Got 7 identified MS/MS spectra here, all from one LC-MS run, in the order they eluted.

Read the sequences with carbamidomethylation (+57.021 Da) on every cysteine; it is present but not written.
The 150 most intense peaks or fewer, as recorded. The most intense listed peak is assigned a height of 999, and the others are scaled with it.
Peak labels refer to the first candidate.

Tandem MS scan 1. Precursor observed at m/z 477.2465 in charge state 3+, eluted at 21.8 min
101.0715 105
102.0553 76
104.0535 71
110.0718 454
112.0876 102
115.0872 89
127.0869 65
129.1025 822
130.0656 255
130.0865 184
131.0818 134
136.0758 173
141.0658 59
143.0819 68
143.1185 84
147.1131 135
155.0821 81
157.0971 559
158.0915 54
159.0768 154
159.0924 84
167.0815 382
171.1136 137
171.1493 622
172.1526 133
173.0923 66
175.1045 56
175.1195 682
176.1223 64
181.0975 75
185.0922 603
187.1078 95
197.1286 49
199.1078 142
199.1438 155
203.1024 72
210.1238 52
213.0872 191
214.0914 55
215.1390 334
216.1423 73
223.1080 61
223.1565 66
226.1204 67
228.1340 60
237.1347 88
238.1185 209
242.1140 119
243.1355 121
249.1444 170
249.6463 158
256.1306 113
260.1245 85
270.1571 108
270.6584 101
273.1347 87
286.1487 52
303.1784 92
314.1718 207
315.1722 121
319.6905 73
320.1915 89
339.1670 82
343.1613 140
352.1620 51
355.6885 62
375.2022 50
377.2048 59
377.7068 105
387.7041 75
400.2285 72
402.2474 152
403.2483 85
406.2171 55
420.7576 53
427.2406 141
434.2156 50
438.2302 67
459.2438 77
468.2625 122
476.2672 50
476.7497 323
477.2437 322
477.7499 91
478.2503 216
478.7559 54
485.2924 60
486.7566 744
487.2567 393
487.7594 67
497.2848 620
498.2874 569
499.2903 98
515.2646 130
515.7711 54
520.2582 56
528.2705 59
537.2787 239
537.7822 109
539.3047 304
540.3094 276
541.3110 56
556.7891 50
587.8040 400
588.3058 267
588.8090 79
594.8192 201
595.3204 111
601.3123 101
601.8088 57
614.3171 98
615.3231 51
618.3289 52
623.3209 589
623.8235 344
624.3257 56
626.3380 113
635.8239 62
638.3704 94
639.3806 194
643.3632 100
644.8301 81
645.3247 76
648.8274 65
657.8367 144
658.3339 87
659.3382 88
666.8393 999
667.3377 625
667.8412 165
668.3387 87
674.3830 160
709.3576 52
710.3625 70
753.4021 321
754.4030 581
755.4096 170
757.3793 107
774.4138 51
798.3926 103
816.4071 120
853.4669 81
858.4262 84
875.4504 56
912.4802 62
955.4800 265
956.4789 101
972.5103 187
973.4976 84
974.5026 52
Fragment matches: 175.1195 y1, 485.2924 y4, 643.3632 y6, 774.4138 y7, 387.7041 y7²⁺, 875.4504 y8, 438.2302 y8²⁺, 972.5103 y9, 486.7566 y9²⁺, 537.2787 y10²⁺, 587.8040 y11²⁺, 623.3209 y12²⁺, 666.8393 y13²⁺, 185.0922 b2, 256.1306 b3, 158.0915 y1-NH3, 468.2625 y4-NH3, 539.3047 y5-NH3, 270.1571 y5-NH3²⁺, 626.3380 y6-NH3, 757.3793 y7-NH3, 858.4262 y8-NH3, 955.4800 y9-NH3, 528.2705 y10-H2O²⁺, 614.3171 y12-H2O²⁺, 657.8367 y13-H2O²⁺, 167.0815 b2-H2O, 238.1185 b3-H2O, 339.1670 b4-H2O, 157.0971 a2, 228.1340 a3, 477.2437 precursor³⁺, 127.0869 internal GP-CO, 131.0818 internal SA-CO, 141.0658 internal SA-H2O, 155.0821 internal GP, 159.0768 internal SA, 171.1136 internal TP-CO, 173.0923 internal AT, 181.0975 internal TP-H2O, 199.1078 internal TP, 203.1024 internal TT, 226.1204 internal AGP, 242.1140 internal SAT-H2O, 260.1245 internal SAT, 104.0535 imm. M, 112.0876 imm. R-NH3, 176.1223 y1+i, 487.2567 y9²⁺+i, 487.7594 y9²⁺+2i, 537.7822 y10²⁺+i, 588.3058 y11²⁺+i, 588.8090 y11²⁺+2i, 623.8235 y12²⁺+i, 624.3257 y12²⁺+2i, 658.3339 y13-H2O²⁺+i, 667.3377 y13²⁺+i, 667.8412 y13²⁺+2i, 668.3387 y13²⁺+3i, 956.4789 y9-NH3+i
Candidate: PSATTPTMSAGPRR
Chance of being right: 0.99
Lower-ranked matches: -
Chemical formula: C58H100N20O20S | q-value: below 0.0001 | Neutral mass: 1428.718 Da | Order not fixed by the main ion series: S9-A10, G11-R13
Likely co-fragmented peptide: VVDVHVQR (2+), giving 199.1438 b2, 303.1784 y2, 314.1718 b3, 402.2474 y3, 638.3704 y5, 753.4021 y6

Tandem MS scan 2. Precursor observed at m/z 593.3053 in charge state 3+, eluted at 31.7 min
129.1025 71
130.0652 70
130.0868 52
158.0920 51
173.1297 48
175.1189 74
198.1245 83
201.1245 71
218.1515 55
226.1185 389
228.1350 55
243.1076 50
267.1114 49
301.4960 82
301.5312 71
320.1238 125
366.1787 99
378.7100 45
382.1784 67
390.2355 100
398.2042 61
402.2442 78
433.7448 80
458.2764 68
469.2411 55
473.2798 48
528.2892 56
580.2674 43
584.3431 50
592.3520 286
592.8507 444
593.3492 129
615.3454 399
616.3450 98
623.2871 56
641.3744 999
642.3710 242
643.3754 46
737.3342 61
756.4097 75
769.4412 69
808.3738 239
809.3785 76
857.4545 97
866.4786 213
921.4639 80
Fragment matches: 218.1515 y2, 390.2355 y4, 615.3454 y6, 857.4545 y8, 366.1787 b3, 623.2871 b5, 737.3342 b6, 808.3738 b7, 921.4639 b8, 129.1025 y1-H2O, 130.0868 y1-NH3, 201.1245 a2, 398.2042 internal PQTA, 469.2411 internal PQTAA, 616.3450 y6+i, 809.3785 b7+i
Candidate: VEHWANALNQPQTAAK
Chance of being right: 0.99
Lower-ranked matches: -
Chemical formula: C78H120N24O24 | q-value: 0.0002 | Neutral mass: 1776.894 Da | Order not fixed by the main ion series: V1-H3, W4-A5, N9-Q10, P11-Q12, T13-A14, A15-K16

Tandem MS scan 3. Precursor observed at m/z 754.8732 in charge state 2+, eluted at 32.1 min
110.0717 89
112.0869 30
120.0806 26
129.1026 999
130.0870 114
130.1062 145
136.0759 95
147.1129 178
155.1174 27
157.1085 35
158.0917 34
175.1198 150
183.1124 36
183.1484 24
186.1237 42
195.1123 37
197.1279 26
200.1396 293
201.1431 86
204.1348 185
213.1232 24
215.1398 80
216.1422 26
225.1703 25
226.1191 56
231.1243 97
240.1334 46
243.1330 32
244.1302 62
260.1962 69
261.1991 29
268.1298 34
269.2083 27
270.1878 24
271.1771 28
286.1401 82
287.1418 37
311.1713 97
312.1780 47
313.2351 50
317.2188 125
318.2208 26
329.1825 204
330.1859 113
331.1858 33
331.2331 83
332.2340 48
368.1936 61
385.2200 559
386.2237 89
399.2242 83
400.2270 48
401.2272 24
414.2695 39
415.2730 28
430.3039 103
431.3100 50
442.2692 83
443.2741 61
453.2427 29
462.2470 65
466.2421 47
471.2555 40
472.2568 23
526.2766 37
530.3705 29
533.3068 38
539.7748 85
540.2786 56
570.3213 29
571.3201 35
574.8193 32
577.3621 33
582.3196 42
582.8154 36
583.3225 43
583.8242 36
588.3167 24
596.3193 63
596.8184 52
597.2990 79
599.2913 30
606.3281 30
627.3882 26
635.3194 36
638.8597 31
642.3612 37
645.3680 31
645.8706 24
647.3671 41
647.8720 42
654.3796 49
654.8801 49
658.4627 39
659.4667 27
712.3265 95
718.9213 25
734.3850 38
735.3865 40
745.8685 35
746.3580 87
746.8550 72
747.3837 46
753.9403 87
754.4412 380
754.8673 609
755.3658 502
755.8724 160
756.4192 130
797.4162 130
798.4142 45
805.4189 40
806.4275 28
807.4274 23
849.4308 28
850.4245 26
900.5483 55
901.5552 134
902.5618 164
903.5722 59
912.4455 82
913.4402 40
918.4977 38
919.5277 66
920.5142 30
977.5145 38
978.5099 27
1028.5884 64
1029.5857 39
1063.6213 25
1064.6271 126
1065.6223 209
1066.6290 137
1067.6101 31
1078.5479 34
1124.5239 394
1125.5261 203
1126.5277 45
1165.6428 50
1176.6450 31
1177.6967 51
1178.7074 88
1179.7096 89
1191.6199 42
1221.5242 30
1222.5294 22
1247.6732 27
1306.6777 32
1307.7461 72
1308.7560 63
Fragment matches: 175.1198 y1, 533.3068 y5, 797.4162 y7, 912.4455 y8, 1124.5239 y10, 385.2200 b3, 597.2990 b5, 712.3265 b6, 157.1085 y1-H2O, 158.0917 y1-NH3, 271.1771 y2-NH3, 368.1936 b3-NH3, 745.8685 precursor-H2O²⁺, 746.3580 precursor-NH3²⁺, 754.8673 precursor²⁺, 112.0869 imm. R-NH3, 136.0759 imm. Y, 386.2237 b3+i, 746.8550 precursor-NH3²⁺+i, 755.3658 precursor²⁺+i, 755.8724 precursor²⁺+2i, 798.4142 y7+i, 1125.5261 y10+i, 1126.5277 y10+2i
Candidate: RLDPDDTYSSALR
Chance of being right: 0.99
Lower-ranked matches: -
Chemical formula: C63H101N19O24 | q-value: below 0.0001 | Neutral mass: 1507.732 Da | Order not fixed by the main ion series: R1-D3, P4-D5, T7-Y8, S9-L12
Likely co-fragmented peptide: VDKHSNLHFIIGK (2+), giving 147.1129 y1, 204.1348 y2, 317.2188 y3, 430.3039 y4, 1028.5884 y9, 1078.5479 b9, 1165.6428 y10

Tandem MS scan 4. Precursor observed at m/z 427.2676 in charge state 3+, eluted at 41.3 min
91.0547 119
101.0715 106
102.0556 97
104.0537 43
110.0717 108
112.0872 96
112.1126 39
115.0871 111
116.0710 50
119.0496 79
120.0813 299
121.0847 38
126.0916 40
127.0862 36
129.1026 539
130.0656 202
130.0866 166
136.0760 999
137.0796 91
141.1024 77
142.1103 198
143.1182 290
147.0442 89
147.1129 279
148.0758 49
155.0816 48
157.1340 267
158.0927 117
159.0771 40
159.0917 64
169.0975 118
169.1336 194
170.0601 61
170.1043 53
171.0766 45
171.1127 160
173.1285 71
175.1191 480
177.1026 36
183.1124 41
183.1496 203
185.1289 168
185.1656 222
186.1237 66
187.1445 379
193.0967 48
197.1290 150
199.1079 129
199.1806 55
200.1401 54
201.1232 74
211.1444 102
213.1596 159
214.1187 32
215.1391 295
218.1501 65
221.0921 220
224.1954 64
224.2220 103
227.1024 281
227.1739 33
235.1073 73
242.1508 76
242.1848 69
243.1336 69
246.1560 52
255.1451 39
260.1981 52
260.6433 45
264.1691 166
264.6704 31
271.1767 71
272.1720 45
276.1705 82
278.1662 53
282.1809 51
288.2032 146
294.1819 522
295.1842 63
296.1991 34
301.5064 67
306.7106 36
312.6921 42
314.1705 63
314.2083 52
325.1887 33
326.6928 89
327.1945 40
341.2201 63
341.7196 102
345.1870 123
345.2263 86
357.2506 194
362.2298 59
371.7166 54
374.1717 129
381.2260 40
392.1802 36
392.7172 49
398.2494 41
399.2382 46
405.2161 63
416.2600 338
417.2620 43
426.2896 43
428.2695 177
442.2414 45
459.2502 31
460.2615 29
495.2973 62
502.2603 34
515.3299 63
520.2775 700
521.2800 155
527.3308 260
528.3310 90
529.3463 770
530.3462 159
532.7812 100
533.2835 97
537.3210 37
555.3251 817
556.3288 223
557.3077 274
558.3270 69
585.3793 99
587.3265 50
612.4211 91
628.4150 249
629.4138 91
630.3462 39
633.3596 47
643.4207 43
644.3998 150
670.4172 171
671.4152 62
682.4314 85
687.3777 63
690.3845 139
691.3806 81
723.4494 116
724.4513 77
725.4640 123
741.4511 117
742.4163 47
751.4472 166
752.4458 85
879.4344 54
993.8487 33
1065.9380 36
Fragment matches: 175.1191 y1, 288.2032 y2, 416.2600 y3, 529.3463 y4, 628.4150 y5, 725.4640 y6, 345.1870 b3, 442.2414 b4, 555.3251 b5, 278.1662 b5²⁺, 326.6928 b6²⁺, 751.4472 b7, 158.0927 y1-NH3, 271.1767 y2-NH3, 398.2494 y3-H2O, 399.2382 y3-NH3, 171.0766 b2-H2O, 527.3308 a5, 723.4494 a7, 341.2201 internal VIQ, 101.0715 imm. Q, 112.0872 imm. R-NH3, 327.1945 b6²⁺+i, 417.2620 y3+i, 528.3310 a5+i, 530.3462 y4+i, 556.3288 b5+i, 629.4138 y5+i, 724.4513 a7+i, 752.4458 b7+i
Candidate: TSRPLPVIQLR
Chance of being right: 0.99
Lower-ranked matches: -
Chemical formula: C57H102N18O15 | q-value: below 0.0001 | Neutral mass: 1278.781 Da | Order not fixed by the main ion series: T1-R3

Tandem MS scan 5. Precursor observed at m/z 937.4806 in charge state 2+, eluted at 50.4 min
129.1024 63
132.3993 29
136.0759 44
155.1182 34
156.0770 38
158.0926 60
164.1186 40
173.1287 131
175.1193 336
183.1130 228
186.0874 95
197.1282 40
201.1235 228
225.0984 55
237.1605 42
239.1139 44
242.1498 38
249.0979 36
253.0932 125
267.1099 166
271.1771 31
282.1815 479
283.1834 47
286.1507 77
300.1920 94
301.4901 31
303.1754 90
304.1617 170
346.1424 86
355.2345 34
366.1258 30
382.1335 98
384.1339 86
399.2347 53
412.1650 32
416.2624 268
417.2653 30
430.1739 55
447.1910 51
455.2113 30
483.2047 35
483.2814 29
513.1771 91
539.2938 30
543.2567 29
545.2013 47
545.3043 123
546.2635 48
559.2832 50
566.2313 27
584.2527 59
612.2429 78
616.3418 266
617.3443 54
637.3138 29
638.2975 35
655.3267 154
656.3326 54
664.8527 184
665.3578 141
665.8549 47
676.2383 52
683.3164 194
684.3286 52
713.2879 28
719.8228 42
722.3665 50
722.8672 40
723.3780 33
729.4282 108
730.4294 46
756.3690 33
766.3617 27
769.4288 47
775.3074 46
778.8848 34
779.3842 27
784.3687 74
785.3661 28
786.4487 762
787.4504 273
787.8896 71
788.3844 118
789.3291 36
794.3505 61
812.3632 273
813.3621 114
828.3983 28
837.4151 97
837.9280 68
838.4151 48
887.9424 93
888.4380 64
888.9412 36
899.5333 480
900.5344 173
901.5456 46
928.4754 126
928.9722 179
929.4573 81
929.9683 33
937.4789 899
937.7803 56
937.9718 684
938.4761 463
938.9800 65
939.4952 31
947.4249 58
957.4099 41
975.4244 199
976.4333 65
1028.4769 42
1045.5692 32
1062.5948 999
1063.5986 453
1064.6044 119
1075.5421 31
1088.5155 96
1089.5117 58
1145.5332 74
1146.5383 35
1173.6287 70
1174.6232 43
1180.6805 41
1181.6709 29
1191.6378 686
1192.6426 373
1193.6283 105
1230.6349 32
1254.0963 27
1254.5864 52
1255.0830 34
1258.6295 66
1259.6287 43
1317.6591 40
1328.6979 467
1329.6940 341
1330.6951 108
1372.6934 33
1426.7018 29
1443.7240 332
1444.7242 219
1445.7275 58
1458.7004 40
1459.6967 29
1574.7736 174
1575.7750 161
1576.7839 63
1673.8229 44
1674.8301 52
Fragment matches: 175.1193 y1, 303.1754 y2, 416.2624 y3, 545.3043 y4, 616.3418 y5, 729.4282 y6, 786.4487 y7, 899.5333 y8, 1062.5948 y9, 1191.6378 y10, 1328.6979 y11, 664.8527 y11²⁺, 1443.7240 y12, 722.3665 y12²⁺, 1574.7736 y13, 787.8896 y13²⁺, 1673.8229 y14, 837.4151 y14²⁺, 887.9424 y15²⁺, 201.1235 b2, 300.1920 b3, 546.2635 b5, 683.3164 b6, 812.3632 b7, 975.4244 b8, 1088.5155 b9, 1145.5332 b10, 1458.7004 b13, 158.0926 y1-NH3, 286.1507 y2-NH3, 399.2347 y3-NH3, 769.4288 y7-NH3, 1045.5692 y9-NH3, 1173.6287 y10-H2O, 1426.7018 y12-NH3, 778.8848 y13-H2O²⁺, 183.1130 b2-H2O, 282.1815 b3-H2O, 794.3505 b7-H2O, 957.4099 b8-H2O, 173.1287 a2, 655.3267 a6, 784.3687 a7, 947.4249 a8, 928.4754 precursor-H2O²⁺, 928.9722 precursor-NH3²⁺, 937.4789 precursor²⁺, 225.0984 internal DH-CO, 239.1139 internal HE-CO, 242.1498 internal LQ, 249.0979 internal HE-H2O, 253.0932 internal DH, 267.1099 internal HE, 346.1424 internal VMD, 355.2345 internal LGLA, 382.1335 internal DHE, 384.1339 internal MDH, 412.1650 internal HEY-H2O, 430.1739 internal HEY, 447.1910 internal TVMD, 483.2047 internal VMDH, 513.1771 internal MDHE, 543.2567 internal HEYL, 545.2013 internal DHEY, 136.0759 imm. Y, 283.1834 b3-H2O+i, 417.2653 y3+i, 617.3443 y5+i, 656.3326 a6+i, 665.3578 y11²⁺+i, 665.8549 y11²⁺+2i, 722.8672 y12²⁺+i, 730.4294 y6+i, 779.3842 y13-H2O²⁺+i, 785.3661 a7+i, 787.4504 y7+i, 788.3844 y13²⁺+i, 813.3621 b7+i, 888.4380 y15²⁺+i, 888.9412 y15²⁺+2i, 900.5344 y8+i, 901.5456 y8+2i, 976.4333 b8+i, 1063.5986 y9+i, 1064.6044 y9+2i, 1089.5117 b9+i, 1146.5383 b10+i, 1174.6232 y10-H2O+i, 1192.6426 y10+i, 1329.6940 y11+i, 1330.6951 y11+2i, 1444.7242 y12+i, 1445.7275 y12+2i, 1459.6967 b13+i, 1575.7750 y13+i, 1576.7839 y13+2i, 1674.8301 y14+i
Candidate: VTVMDHEYLGLAELQR
Chance of being right: 0.99
Lower-ranked matches: -
Chemical formula: C82H132N22O26S | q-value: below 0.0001 | Neutral mass: 1872.947 Da | Order not fixed by the main ion series: none

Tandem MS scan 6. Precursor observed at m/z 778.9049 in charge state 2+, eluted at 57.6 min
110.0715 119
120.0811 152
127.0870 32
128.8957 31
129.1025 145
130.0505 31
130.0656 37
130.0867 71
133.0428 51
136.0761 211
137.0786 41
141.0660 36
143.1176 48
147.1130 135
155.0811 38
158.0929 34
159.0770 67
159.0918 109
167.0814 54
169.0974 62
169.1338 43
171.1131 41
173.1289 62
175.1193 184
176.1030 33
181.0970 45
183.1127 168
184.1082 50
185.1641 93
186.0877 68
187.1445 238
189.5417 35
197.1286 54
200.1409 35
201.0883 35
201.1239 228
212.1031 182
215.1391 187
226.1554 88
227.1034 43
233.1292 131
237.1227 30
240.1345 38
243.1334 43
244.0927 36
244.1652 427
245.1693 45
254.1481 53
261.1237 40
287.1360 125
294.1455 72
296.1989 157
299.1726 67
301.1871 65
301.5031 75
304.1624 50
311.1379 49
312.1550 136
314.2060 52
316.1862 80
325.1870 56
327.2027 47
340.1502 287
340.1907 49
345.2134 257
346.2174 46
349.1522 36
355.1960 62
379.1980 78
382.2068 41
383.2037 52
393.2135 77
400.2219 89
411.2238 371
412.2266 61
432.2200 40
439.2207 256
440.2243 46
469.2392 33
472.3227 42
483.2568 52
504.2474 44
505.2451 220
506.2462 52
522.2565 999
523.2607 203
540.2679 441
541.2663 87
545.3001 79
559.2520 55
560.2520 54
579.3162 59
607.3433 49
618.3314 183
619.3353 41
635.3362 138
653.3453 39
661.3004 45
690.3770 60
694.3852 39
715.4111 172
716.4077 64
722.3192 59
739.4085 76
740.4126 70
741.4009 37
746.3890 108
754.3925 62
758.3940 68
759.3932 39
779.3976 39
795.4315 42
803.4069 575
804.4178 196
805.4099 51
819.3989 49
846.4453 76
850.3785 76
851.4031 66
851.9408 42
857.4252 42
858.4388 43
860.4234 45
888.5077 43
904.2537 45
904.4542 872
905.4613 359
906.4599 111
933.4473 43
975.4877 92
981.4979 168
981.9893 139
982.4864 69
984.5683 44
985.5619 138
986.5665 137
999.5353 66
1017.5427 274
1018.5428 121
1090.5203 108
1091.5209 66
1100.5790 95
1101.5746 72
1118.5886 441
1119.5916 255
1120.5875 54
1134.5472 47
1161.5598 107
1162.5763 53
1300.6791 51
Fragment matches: 147.1130 y1, 244.1652 y2, 345.2134 y3, 505.2451 y4, 618.3314 y5, 746.3890 y6, 803.4069 y7, 904.4542 y8, 1017.5427 y9, 1118.5886 y10, 340.1502 b3, 439.2207 b4, 540.2679 b5, 653.3453 b6, 754.3925 b7, 129.1025 y1-H2O, 130.0867 y1-NH3, 226.1554 y2-H2O, 327.2027 y3-H2O, 999.5353 y9-H2O, 1100.5790 y10-H2O, 522.2565 b5-H2O, 635.3362 b6-H2O, 312.1550 a3, 411.2238 a4, 141.0660 internal TG-H2O, 158.0929 internal GQ-CO, 159.0770 internal TG, 173.1289 internal VT-CO, 183.1127 internal VT-H2O, 186.0877 internal GQ, 187.1445 internal TL-CO, 197.1286 internal TL-H2O, 201.1239 internal VT, 215.1391 internal TL, 287.1360 internal TGQ, 296.1989 internal LVT-H2O, 299.1726 internal GQL, 314.2060 internal LVT, 316.1862 internal TLT, 400.2219 internal LTGQ, 133.0428 imm. C(cam), 245.1693 y2+i, 346.2174 y3+i, 412.2266 a4+i, 440.2243 b4+i, 506.2462 y4+i, 523.2607 b5-H2O+i, 541.2663 b5+i, 619.3353 y5+i, 905.4613 y8+i, 906.4599 y8+2i, 1018.5428 y9+i, 1101.5746 y10-H2O+i, 1119.5916 y10+i, 1120.5875 y10+2i
Candidate: [Gln->pyro-Glu]-QDLVTLTGQLCTPK
Chance of being right: 0.99
Lower-ranked matches: -
Chemical formula: C67H113N17O23S | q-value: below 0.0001 | Neutral mass: 1555.795 Da | Order not fixed by the main ion series: Q1-L3

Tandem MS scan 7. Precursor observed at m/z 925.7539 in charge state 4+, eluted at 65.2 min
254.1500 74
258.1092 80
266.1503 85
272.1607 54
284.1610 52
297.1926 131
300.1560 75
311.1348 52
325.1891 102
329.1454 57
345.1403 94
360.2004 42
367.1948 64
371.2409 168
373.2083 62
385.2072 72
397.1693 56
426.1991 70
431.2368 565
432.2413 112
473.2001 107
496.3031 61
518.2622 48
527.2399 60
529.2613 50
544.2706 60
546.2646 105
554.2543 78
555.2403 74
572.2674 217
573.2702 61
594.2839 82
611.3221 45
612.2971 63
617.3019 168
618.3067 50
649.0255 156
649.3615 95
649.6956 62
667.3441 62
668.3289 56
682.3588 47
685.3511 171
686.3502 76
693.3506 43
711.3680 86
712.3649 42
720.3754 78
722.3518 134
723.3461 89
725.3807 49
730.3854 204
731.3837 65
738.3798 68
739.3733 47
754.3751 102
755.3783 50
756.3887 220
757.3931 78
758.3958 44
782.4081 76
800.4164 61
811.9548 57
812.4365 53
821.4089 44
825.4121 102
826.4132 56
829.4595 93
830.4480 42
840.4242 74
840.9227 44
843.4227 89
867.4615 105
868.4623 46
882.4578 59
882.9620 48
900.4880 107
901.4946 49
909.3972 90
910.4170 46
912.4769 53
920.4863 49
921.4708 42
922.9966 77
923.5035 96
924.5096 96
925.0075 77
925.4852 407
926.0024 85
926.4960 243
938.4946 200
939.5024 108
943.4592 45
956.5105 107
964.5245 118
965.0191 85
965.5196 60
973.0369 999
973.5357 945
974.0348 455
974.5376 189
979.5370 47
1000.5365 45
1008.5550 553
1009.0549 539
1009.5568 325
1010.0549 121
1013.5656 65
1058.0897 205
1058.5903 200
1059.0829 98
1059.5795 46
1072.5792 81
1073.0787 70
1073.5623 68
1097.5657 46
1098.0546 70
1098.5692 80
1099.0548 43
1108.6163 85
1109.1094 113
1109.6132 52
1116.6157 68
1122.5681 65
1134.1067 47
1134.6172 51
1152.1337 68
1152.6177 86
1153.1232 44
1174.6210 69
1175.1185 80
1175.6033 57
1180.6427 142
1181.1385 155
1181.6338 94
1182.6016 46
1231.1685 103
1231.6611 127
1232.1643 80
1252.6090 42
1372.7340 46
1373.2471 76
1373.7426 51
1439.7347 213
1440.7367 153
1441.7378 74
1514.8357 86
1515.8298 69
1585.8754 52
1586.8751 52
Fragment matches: 360.2004 y3, 431.2368 y4, 546.2646 y5, 617.3019 y6, 730.3854 y7, 829.4595 y8, 900.4880 y9, 1013.5656 y10, 811.9548 y15²⁺, 973.0369 y18²⁺, 649.0255 y18³⁺, 1008.5550 y19²⁺, 1058.0897 y20²⁺, 1108.6163 y21²⁺, 1152.1337 y22²⁺, 1180.6427 y23²⁺, 1231.1685 y24²⁺, 1372.7340 y27²⁺, 345.1403 b4, 473.2001 b5, 572.2674 b6, 685.3511 b7, 756.3887 b8, 843.4227 b9, 956.5105 b10, 812.4365 y8-NH3, 867.4615 y16-NH3²⁺, 964.5245 y18-NH3²⁺, 554.2543 b6-H2O, 555.2403 b6-NH3, 667.3441 b7-H2O, 668.3289 b7-NH3, 738.3798 b8-H2O, 739.3733 b8-NH3, 825.4121 b9-H2O, 938.4946 b10-H2O, 1122.5681 b12-H2O, 544.2706 a6, 254.1500 internal LAS-H2O, 258.1092 internal EQ, 266.1503 internal APP, 272.1607 internal LAS, 284.1610 internal PSV, 300.1560 internal IAD, 311.1348 internal AEQ-H2O, 329.1454 internal AEQ, 385.2072 internal SLPS, 529.2613 internal PSVTGS, 432.2413 y4+i, 573.2702 b6+i, 618.3067 y6+i, 649.3615 y18³⁺+i, 649.6956 y18³⁺+2i, 686.3502 b7+i, 731.3837 y7+i, 757.3931 b8+i, 758.3958 b8+2i, 826.4132 b9-H2O+i, 901.4946 y9+i, 939.5024 b10-H2O+i, 965.0191 y18-NH3²⁺+i, 965.5196 y18-NH3²⁺+2i, 973.5357 y18²⁺+i, 974.0348 y18²⁺+2i, 974.5376 y18²⁺+3i, 1009.0549 y19²⁺+i, 1009.5568 y19²⁺+2i, 1010.0549 y19²⁺+3i, 1058.5903 y20²⁺+i, 1059.0829 y20²⁺+2i, 1059.5795 y20²⁺+3i, 1109.1094 y21²⁺+i, 1109.6132 y21²⁺+2i, 1181.1385 y23²⁺+i, 1181.6338 y23²⁺+2i, 1231.6611 y24²⁺+i, 1232.1643 y24²⁺+2i, 1373.2471 y27²⁺+i, 1373.7426 y27²⁺+2i
Candidate: SGAEQVLASLPSVTGSTVAPPQPNRELLAVIADAGQR
Chance of being right: 0.99
Lower-ranked matches: -
Chemical formula: C159H267N47O54 | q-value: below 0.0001 | Neutral mass: 3698.986 Da | Order not fixed by the main ion series: S1-E4, P11-V13, P20-Q22, P23-L27, G35-R37

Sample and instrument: Species sampled: Streptomyces peucetius subsp. caesius. enzyme=trypsin. MS/MS on Q Exactive HF, fragmentation by HCD.